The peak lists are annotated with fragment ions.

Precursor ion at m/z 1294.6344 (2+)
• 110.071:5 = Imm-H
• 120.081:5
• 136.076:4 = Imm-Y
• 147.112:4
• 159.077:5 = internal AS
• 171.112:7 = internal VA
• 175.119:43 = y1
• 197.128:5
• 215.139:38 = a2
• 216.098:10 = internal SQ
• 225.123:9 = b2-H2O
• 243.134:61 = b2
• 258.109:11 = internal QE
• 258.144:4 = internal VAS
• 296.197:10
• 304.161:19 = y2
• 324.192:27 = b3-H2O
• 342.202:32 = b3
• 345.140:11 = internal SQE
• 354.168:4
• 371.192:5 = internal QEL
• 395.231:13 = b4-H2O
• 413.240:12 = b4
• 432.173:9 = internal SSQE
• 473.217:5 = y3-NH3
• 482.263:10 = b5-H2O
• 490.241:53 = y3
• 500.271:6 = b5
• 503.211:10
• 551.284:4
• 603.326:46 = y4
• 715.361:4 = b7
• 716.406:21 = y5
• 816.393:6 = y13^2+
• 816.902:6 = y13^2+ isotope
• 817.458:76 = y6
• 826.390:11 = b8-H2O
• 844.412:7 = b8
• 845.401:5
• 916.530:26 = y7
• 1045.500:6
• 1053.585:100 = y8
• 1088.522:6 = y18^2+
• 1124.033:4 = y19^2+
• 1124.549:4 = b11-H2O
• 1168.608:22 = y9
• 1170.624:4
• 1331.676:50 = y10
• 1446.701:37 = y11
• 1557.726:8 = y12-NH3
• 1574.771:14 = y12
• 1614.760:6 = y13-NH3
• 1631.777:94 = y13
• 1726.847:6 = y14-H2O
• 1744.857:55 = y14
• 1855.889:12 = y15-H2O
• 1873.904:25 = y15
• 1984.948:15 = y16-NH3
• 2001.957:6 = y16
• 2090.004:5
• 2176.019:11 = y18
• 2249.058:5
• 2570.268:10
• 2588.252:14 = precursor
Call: ELVASSQELGQDYDHVTLLWER (prob. 99%)
Elemental formula: C114H174N30O39
Precursor mass error: -0.5 ppm
Bond coverage: 20 of 21

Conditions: Species in the dataset: Spodoptera frugiperda and Trichoplusia ni. Recorded for this sample: strain: Sf21; material: cells; extract: tryptic peptides, high pH reversed-phase prefractionated; method: MaxQuant Andromeda peak list, HCD FTMS. The sample was digested using trypsin. Fragments with a clear isotope pattern were recalculated as singly charged ions.